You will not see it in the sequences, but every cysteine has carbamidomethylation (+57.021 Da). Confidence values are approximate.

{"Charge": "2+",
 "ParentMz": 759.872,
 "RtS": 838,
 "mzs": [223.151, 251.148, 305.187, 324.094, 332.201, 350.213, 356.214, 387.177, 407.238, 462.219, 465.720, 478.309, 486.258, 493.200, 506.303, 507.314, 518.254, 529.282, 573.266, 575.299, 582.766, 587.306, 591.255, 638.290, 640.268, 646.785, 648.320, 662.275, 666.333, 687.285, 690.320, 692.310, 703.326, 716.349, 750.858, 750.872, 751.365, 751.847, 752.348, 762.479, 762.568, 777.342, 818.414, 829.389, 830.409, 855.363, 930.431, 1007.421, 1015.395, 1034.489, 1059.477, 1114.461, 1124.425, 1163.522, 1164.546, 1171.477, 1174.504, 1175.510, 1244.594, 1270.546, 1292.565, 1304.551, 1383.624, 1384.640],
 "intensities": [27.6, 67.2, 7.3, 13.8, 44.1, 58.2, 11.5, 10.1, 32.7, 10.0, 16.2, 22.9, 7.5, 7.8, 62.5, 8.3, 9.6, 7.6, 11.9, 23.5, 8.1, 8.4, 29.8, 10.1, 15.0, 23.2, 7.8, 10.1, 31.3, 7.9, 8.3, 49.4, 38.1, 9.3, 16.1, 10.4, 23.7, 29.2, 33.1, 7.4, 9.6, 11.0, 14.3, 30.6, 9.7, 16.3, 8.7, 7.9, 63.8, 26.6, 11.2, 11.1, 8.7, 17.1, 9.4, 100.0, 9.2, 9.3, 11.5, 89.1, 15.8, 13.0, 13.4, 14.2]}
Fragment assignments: b3 = 356.214 | y3-H2O = 387.177 | y10-H2O(2+) = 573.266 | y5 = 575.299 | y11(2+) = 646.785 | y6 = 690.320 | y12(2+) = 703.326 | prec-H2O(2+) = 750.872 | prec-NH3(2+) = 751.365 | y7 = 818.414 | y9 = 1034.489 | y10 = 1163.522 | y11 = 1292.565
Proposed sequence: LLEETDKDGLEEK (firm, 99%)
Matched intensity: 17%
Bond coverage: 7 of 12
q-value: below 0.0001
Observed mass: 1517.729 Da
Likely co-fragmented peptide: HLVGVCYTEDEAK, charge 2, m/z 760.85; its peaks: b2 = 251.148 | b3 = 350.213 | b5 = 506.303 | y5 = 591.255 | b6 = 666.333 | b7 = 829.389 | y7 = 855.363 | b8 = 930.431 | y8 = 1015.395 | b9 = 1059.477 | y9 = 1114.461 | y10 = 1171.477 | b10 = 1174.504 | y11 = 1270.546 | y12 = 1383.624

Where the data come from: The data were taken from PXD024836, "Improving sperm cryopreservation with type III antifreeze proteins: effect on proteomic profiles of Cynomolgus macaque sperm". Conditions of this sample: organism: Macaca fascicularis; material: sperm. Proteolytic enzyme: trypsin. Acquisition instrument: timsTOF Pro.